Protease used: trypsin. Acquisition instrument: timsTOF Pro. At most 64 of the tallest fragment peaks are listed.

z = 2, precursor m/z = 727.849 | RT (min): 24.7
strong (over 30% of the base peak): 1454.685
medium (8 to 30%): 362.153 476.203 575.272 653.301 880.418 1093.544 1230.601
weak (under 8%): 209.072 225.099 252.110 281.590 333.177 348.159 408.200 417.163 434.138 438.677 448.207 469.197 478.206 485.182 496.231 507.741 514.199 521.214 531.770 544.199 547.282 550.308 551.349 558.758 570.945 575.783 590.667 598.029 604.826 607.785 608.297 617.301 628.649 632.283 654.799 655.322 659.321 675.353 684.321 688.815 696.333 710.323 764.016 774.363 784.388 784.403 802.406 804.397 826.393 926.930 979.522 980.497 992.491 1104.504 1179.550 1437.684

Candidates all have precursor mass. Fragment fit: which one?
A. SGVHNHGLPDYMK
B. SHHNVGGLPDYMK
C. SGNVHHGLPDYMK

Option: B; peptide: SHHNVGGLPDYMK. Number of matched b and y ions: 6 for A, 13 for B and 6 for C.

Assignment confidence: 99%
Ions assigned:
b2	225.099
b3	362.153
internal HNVG	408.200
a4	448.207
b4	476.203
b10^2	507.741
y10^2	547.282
b5	575.272
b6	632.283
y5	653.301
b12^2	654.799
y12^2	684.321
b8-H2O	784.388
b8	802.406
y8	880.418
y10	1093.544
y11	1230.601
prec	1454.685